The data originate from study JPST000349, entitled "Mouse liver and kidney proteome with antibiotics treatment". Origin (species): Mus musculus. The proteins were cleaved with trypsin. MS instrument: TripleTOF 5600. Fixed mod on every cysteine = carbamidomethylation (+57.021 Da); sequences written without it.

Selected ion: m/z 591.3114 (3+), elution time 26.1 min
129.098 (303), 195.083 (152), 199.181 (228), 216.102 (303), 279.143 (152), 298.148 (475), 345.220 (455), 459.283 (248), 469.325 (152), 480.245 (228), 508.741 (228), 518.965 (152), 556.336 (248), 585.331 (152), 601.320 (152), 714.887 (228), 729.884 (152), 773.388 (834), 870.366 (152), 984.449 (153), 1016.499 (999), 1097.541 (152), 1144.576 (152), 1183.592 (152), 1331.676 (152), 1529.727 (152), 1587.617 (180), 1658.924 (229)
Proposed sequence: ILSQWKPEDSKDPTK
How sure: 90%
Alternative assignments: none found
Mods: none | Elemental formula: C79H126N20O26 | Theoretical neutral mass: 1770.9152 Da | Mass error: -1.6 ppm | Share of listed intensity explained: 42% | Bonds covered: 5 of 14 | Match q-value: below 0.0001 | Organism: Mus musculus | Precursor neutral mass: 1770.912 Da
Identified fragments:
- 199.181: a2
- 345.220: y3
- 508.741: y9^2
- 773.388: y13^2
- 1016.499: y9
- 1097.541: b9
- 1144.576: y10